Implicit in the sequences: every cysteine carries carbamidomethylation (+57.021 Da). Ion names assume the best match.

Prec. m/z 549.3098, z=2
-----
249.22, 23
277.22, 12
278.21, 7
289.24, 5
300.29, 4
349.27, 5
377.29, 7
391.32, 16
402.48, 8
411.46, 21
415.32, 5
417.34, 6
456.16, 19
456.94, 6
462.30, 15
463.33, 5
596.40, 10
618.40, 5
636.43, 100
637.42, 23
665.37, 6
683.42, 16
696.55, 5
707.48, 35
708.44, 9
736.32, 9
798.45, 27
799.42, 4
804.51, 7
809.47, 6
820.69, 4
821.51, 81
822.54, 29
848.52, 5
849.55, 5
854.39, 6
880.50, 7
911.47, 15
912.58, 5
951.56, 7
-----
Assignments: 249.22: a2, 277.22: b2, 289.24: y3, 391.32: b3, 411.46: y8^2, 462.30: b4, 463.33: b4+i, 618.40: y6-18, 636.43: y6, 637.42: y6+i, 696.55: b6, 707.48: y7, 708.44: y7+i, 804.51: y8-17, 809.47: b7, 821.51: y8, 822.54: y8+i, 880.50: b8, 951.56: b9
Best candidate: LYNAPHLAAK
Estimated confidence: almost certain, 99%
Runners-up: none
Modifications: none | Error: +1.9 ppm | Backbone bonds with an ion: 7 of 9 | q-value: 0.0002 | Source protein: 3-phosphoshikimate 1-carboxyvinyltransferase (aroA, Q6MHP5) | Taxon: Bdellovibrio bacteriovorus | Measured neutral mass: 1096.605 Da | Residues whose order the peaks leave open: L1-Y2, P5-H6

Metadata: The sample: organism: Bdellovibrio bacteriovorus; material: cells; extract: sucrose gradient top fraction (soluble cytosolic proteins); method: LTQ Orbitrap Velos, CID, 120 min stepped gradient. The protease used was trypsin. Fragmentation technique: CID. Fragments were measured at unit resolution, so match them within 0.5 m/z.